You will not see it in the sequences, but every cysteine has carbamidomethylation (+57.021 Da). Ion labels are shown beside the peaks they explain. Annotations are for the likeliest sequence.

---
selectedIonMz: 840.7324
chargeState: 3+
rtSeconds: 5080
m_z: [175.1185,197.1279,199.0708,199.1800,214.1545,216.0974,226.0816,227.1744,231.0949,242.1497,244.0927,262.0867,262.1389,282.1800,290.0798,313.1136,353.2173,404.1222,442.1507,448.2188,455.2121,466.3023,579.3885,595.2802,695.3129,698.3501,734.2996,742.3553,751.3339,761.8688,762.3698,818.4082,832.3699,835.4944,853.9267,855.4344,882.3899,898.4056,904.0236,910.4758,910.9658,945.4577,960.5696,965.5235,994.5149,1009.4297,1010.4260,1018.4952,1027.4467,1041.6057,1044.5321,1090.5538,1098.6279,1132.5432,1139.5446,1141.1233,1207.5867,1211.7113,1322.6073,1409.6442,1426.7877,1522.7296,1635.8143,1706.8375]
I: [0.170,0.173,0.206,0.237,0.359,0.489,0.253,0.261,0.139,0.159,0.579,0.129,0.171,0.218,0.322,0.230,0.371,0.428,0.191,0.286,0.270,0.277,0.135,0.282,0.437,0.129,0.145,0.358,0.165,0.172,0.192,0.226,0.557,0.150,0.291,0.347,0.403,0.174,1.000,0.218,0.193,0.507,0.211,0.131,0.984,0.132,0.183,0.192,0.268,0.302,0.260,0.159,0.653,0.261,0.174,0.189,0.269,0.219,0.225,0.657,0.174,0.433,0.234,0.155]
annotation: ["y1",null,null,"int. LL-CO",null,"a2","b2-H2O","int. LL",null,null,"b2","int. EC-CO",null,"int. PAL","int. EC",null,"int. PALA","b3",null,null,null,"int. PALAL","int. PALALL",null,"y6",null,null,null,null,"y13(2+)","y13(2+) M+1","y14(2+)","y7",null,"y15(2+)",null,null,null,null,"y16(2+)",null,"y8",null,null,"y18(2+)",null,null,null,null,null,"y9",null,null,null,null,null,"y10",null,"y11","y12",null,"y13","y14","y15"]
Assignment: NECEPALALLSDYVLHSSNTMR (secure)
Mods: only the fixed ones
Chemical formula: C106H170N30O37S2
Intensity explained: 52%
Bonds covered: 15 of 21
Measured neutral mass: 2519.175 Da

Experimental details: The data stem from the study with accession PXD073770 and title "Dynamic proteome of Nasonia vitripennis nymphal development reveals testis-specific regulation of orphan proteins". The sample derives from Nasonia vitripennis. Proteins were digested with trypsin. The spectra were recorded on Q Exactive HF.